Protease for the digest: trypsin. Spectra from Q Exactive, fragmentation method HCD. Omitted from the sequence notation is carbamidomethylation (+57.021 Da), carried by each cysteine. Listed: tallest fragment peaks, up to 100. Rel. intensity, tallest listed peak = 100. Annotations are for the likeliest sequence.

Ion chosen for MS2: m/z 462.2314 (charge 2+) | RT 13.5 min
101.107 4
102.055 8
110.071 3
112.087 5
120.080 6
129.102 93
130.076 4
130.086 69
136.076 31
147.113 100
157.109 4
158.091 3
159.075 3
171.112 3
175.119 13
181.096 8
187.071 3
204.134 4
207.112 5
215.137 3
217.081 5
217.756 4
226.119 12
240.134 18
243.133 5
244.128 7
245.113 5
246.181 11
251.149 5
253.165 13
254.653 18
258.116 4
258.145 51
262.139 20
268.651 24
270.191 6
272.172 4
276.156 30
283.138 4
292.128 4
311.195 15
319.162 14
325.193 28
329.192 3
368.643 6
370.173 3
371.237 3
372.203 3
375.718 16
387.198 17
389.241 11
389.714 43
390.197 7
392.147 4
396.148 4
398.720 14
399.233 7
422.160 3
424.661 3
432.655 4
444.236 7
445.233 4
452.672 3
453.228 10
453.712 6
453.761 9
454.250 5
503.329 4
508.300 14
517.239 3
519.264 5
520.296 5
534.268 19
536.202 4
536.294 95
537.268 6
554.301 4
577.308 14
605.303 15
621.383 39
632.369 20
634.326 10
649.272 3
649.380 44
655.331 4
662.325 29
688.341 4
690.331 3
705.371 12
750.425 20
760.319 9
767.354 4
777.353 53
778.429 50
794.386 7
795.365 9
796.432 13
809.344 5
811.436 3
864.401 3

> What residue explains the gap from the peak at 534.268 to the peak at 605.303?
The two peaks differ by 71.035; this matches alanine (A), residue mass 71.037.

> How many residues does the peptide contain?
Residues: 8.

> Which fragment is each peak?
101.107 (imm(K)), 102.055 (imm(E)), 112.087 (imm(R-NH3)), 120.080 (imm(F)), 129.102 (y1-H2O), 130.086 (y1-NH3), 147.113 (y1), 244.128 (y2-H2O), 245.113 (y2-NH3), 262.139 (y2), 319.162 (y3), 370.173 (b3-NH3), 387.198 (b3), 390.197 (y4), 453.228 (parent-H2O^2+), 517.239 (b4-NH3), 534.268 (b4), 537.268 (y5), 577.308 (a5), 605.303 (b5), 634.326 (a6), 662.325 (b6), 760.319 (b7-NH3), 767.354 (y7), 777.353 (b7)

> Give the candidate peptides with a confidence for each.
RTEFAGDK
Match confidence: near certain, 99%

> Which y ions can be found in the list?
y1, y2, y3, y4, y5 and y7.

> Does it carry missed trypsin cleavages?
1 found, after R1.

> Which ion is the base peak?
The peak at m/z 147.113 is y1: the last residue (K), charge 1+.

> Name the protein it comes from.
Mitochondrial import inner membrane translocase subunit TIM44 (TIMM44, O43615, Homo sapiens), residues 210 to 217.